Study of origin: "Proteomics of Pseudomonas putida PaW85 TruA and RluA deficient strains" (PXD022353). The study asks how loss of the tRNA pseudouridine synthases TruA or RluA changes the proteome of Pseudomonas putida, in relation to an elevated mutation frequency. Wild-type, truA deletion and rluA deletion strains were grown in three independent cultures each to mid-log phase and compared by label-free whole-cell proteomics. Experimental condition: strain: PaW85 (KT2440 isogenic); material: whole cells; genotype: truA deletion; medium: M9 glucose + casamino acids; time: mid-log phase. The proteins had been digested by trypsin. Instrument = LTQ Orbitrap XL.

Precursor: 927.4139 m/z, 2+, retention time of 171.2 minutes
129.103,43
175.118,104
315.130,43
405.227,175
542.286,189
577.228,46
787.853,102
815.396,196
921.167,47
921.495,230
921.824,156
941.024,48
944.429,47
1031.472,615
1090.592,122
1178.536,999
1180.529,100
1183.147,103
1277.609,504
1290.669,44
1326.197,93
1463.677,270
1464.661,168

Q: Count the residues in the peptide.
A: 15 residues.

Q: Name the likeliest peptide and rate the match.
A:
1) FDQGEVFSESWHMVR - 0.99

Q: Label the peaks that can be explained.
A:
mz,ion
1178.536,y9
1031.472,y8
1277.609,y10
1463.677,y12
815.396,y6
542.286,y4
405.227,y3
175.118,y1
787.853,y13-NH3++
944.429,y7
577.228,b5
315.130,int QGE

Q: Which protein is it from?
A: Tim44-like domain-containing protein (PP_5353, Q88C30), residues 253 to 267.

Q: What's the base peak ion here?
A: Peak m/z 1178.536 -> y9: the last 9 residues (FSESWHMVR), charge 1+.

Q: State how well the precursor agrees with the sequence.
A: Expected m/z 927.4174; deviation -3.8 ppm.